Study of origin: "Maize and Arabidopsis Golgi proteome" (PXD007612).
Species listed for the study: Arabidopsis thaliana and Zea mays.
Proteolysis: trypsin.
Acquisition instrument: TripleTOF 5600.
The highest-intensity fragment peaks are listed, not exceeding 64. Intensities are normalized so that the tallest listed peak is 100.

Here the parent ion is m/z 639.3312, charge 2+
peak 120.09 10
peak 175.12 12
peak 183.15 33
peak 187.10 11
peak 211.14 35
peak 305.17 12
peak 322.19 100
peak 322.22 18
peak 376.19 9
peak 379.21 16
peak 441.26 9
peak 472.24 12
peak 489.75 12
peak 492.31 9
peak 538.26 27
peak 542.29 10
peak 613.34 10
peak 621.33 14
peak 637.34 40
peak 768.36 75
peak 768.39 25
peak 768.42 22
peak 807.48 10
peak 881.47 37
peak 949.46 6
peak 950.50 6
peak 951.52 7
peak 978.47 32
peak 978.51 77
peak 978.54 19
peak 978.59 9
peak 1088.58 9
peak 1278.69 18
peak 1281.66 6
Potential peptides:
#1 EGLPLMVTDFR (90%)
Calculated monoisotopic mass: 1276.6486 Da; Bond coverage: 7 of 10; Observed mass: 1276.648 Da
Annotated peaks:
175.12	y1
183.15	int LP-CO
211.14	int LP
322.19	y2
376.19	y6-NH3²⁺
379.21	b4-H2O
441.26	int PLMV
489.75	y8²⁺
538.26	y4
637.34	y5
768.36	y6
881.47	y7
978.51	y8